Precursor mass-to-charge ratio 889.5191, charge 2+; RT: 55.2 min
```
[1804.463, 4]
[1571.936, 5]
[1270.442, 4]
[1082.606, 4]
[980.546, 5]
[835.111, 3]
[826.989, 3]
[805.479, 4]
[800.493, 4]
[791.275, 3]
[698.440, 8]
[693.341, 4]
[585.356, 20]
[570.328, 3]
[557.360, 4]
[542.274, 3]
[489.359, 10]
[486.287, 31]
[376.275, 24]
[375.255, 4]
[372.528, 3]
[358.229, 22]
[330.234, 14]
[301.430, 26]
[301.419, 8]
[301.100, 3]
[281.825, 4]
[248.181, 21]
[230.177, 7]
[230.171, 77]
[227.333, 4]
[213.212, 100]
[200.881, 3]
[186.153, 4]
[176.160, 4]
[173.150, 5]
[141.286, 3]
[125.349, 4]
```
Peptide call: [+229.1629]-QQVLTSSGC[+57.0215]VIK[+229.1629] (confidence 0.99)
Monoisotopic mass: 1777.0174 Da | Explained intensity: 46% | Bond coverage: 7 of 11 | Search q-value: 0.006 | Organism: Mus musculus | Neutral mass: 1777.024 Da | Order taken from the database: T5-S7, G8-V10
Assigned peaks:
- y1, 376.275
- y2, 489.359
- y5, 805.479
- b1, 358.229
- b2, 486.287
- b3, 585.356
- b4, 698.440
- a1, 330.234
- a3, 557.360
- cleaved tag, 230.171

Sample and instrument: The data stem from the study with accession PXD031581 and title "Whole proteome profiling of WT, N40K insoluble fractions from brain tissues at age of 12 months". Organism: Mus musculus. Sample details: run type: fraction series; material: hippocampus; time: 12 months of age; extract: RIPA-insoluble fraction (8 M urea, 2% SDS); tmt mix: wild type and N40K transgenic; fraction: 15. Cleavage enzyme: trypsin. MS2 spectra: HCD, acquired on Q Exactive HF.